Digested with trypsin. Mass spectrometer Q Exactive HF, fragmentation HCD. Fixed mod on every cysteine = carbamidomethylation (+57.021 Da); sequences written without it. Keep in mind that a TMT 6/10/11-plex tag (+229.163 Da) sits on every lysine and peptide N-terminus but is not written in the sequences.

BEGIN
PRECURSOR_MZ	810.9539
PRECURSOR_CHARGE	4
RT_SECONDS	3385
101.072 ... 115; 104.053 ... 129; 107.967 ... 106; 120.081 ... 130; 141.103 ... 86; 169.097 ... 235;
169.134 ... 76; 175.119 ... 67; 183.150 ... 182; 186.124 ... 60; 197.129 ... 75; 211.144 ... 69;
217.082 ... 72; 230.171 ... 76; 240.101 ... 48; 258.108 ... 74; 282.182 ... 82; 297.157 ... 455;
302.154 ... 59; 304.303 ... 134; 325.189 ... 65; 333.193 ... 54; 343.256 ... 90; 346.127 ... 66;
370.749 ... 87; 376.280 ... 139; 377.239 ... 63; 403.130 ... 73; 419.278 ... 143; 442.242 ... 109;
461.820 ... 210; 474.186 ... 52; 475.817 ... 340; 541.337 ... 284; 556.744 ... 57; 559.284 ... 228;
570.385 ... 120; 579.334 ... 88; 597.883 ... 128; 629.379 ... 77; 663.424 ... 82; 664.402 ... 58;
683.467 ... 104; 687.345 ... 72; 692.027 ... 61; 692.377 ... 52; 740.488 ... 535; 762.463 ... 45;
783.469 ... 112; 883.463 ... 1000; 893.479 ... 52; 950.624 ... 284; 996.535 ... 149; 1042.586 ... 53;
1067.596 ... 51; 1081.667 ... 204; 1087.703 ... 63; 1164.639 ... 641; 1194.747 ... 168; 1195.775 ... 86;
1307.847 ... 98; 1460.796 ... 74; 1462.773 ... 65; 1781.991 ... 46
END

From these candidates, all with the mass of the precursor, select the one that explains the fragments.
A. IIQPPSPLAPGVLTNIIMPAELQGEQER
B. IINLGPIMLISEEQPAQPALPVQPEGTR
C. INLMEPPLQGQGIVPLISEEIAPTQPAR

B (IINLGPIMLISEEQPAQPALPVQPEGTR).

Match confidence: 99%
Interpreted peaks:
- 175.12: y1
- 333.19: y3
- 559.28: y5
- 687.35: y6
- 883.46: y8
- 442.24: y8++
- 996.54: y9
- 1067.60: y10
- 1164.64: y11
- 1460.80: y14
- 343.26: b1
- 570.39: b3
- 683.47: b4
- 740.49: b5
- 950.62: b7
- 1081.67: b8
- 1194.75: b9
- 1307.85: b10
- 141.10: internal PA-CO
- 169.10: internal PA
- 169.13: internal PV-CO
- 183.15: internal PI-CO
- 197.13: internal PV
- 211.14: internal PI
- 217.08: internal SE
- 240.10: internal EQ-H2O
- 258.11: internal EQ
- 282.18: internal PAL
- 297.16: internal QPA
- 325.19: internal PVQ
- 346.13: internal SEE
- 474.19: internal SEEQ
- 101.07: immonium Q
- 104.05: immonium M
- 230.17: cleaved tag